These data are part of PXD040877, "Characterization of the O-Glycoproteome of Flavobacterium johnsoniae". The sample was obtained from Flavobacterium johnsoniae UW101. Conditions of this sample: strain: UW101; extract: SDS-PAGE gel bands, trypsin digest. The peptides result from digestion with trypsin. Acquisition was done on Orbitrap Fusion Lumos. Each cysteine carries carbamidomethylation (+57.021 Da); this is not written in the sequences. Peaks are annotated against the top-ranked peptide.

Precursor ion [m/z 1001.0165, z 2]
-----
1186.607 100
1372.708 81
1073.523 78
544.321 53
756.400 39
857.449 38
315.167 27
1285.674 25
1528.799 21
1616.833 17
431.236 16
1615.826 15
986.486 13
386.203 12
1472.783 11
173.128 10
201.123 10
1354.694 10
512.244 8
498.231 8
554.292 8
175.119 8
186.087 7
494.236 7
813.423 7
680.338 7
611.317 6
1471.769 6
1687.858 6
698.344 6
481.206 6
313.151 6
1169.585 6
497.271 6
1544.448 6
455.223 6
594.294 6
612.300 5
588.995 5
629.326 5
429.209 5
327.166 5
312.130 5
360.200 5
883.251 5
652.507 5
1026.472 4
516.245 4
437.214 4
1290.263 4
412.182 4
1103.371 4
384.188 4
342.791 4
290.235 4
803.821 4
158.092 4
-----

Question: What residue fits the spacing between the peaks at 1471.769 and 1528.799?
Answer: A difference of 57.030 is observed; it matches glycine (G), residue mass 57.021.

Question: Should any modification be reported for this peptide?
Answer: Negative.

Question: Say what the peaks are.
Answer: y(1) (175.119) | y(3) (360.200) | y(4) (431.236) | y(5) (544.321) | y(7) (756.400) | y(8) (857.449) | y(9) (986.486) | y(10) (1073.523) | y(11) (1186.607) | y(12) (1285.674) | y(13) (1372.708) | y(14) (1471.769) | y(15) (1528.799) | y(16) (1615.826) | b(2) (201.123) | b(3) (315.167) | b(4) (386.203) | b(7) (629.326) | y(1)-NH3 (158.092) | y(11)-NH3 (1169.585) | y(13)-H2O (1354.694) | b(5)-H2O (455.223) | b(6)-H2O (512.244) | b(7)-H2O (611.317) | b(7)-NH3 (612.300) | b(8)-H2O (698.344) | a(2) (173.128) | int NA (186.087) | y(14) 13C (1472.783) | y(16) 13C (1616.833)

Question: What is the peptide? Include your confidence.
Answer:
* SINASGVSVISETPDIANAR (near certain)